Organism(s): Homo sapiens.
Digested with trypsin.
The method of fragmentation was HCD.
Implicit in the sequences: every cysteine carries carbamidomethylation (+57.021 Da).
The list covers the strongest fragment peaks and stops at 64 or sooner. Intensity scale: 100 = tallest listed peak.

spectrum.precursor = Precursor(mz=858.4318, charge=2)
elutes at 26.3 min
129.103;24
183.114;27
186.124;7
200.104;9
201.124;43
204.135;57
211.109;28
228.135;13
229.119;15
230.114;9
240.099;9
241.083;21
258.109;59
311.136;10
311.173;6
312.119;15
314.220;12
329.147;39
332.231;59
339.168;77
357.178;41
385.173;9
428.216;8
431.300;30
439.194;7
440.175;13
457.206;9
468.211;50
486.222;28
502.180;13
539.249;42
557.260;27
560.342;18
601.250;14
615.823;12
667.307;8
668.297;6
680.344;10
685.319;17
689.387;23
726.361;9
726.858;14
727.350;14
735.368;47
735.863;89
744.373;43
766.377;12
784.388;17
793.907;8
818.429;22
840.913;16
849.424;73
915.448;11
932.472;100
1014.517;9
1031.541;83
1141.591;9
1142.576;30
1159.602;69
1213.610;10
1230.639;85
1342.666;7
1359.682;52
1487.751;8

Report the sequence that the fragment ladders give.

The precursor is at m/z 858.4318, its charge is 2+, and its neutral mass is 1714.849 Da.

y ladder, starting at 19.018 for water plus a proton, read from the C-terminus:
y2 204.135: +185.117 = maybe G + K; order not shown
y3 332.231: +128.096 = K
y4 431.300: +99.069 = V
y5 560.342: +129.042 = E
y6 689.387: +129.045 = E
y7 818.429: +129.042 = E
y8 932.472: +114.043 = N
y9 1031.541: +99.069 = V
y10 1159.602: +128.061 = Q
y11 1230.639: +71.037 = A
y12 1359.682: +129.043 = E
y13 1487.751: +128.069 = Q
From: last y ion; to: whole peptide (MH+); difference: 228.11 = maybe D + L/I, or E + V, or M + P, or N + N; order not shown

b series, N-terminal end first, starting from the mass of a proton (1.007):
b2 229.119: +228.112 = maybe D + L/I, or E + V, or M + P; order not shown
b3 357.178: +128.059 = Q
b4 486.222: +129.044 = E
b5 557.260: +71.038 = A
b6 685.319: +128.059 = Q
b7 784.388: +99.069 = V

Together the steps give [228.112]QEAQVNEEEVK[185.117], with each open stretch written as its mass.

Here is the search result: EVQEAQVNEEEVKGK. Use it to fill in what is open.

228.112 Da is EV, whose residues add up to 228.111.
185.117 Da is GK, whose residues add up to 185.116.
Its calculated mass is 1714.837 Da, and the precursor gives 1714.849.

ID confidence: very high
Assigned peaks:
129.103,y1-H2O
186.124,y2-H2O
200.104,internal AQ
201.124,a2
204.135,y2
211.109,b2-H2O
228.135,internal VQ
229.119,b2
230.114,internal QE-CO
240.099,internal QE-H2O
258.109,internal QE
311.136,internal QEA-H2O
314.220,y3-H2O
329.147,internal QEA
332.231,y3
339.168,b3-H2O
357.178,b3
428.216,internal VQEA
431.300,y4
457.206,internal QEAQ
468.211,b4-H2O
486.222,b4
502.180,internal NEEE
539.249,b5-H2O
557.260,b5
560.342,y5
615.823,y11^2
667.307,b6-H2O
668.297,b6-NH3
680.344,y12^2
685.319,b6
689.387,y6
735.368,y13-H2O^2
735.863,y13-NH3^2
744.373,y13^2
766.377,b7-H2O
784.388,b7
793.907,y14^2
818.429,y7
849.424,prec-H2O^2
915.448,y8-NH3
932.472,y8
1014.517,y9-NH3
1031.541,y9
1141.591,y10-H2O
1142.576,y10-NH3
1159.602,y10
1213.610,y11-NH3
1230.639,y11
1342.666,y12-NH3
1359.682,y12
1487.751,y13